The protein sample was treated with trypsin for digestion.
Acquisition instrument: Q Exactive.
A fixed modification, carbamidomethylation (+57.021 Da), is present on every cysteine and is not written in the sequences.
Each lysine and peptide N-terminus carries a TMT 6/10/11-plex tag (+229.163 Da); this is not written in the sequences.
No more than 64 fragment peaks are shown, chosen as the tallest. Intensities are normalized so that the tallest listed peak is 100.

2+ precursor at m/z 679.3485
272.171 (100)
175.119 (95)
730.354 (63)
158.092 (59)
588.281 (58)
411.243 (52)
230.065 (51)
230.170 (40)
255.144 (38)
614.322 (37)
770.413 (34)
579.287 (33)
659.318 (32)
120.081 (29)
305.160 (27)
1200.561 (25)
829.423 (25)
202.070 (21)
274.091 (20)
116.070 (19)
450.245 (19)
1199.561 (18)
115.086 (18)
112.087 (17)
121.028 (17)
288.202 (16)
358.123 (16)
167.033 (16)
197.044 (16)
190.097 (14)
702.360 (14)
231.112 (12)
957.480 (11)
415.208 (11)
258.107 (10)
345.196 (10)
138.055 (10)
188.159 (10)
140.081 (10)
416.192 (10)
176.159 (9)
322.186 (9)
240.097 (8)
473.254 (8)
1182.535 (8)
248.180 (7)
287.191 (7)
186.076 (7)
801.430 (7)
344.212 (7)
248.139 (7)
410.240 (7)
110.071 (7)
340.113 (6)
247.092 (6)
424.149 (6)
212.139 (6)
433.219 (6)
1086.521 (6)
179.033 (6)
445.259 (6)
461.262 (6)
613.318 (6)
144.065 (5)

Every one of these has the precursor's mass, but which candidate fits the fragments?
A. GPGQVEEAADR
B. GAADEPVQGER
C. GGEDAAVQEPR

Answer: C (GGEDAAVQEPR). Matches among the b and y ions: 2 for A, 2 for B and 12 for C.

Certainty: firm
Identified fragments: 112.09 = imm(R-NH3); 158.09 = y1-NH3; 175.12 = y1; 230.17 = whole tag; 240.10 = QE-H2O internal; 255.14 = y2-NH3; 258.11 = QE internal; 272.17 = y2; 287.19 = b1; 344.21 = b2; 445.26 = a3; 473.25 = b3; 588.28 = b4; 659.32 = b5; 702.36 = a6; 730.35 = b6; 770.41 = y7; 801.43 = a7; 829.42 = b7; 957.48 = b8; 1086.52 = b9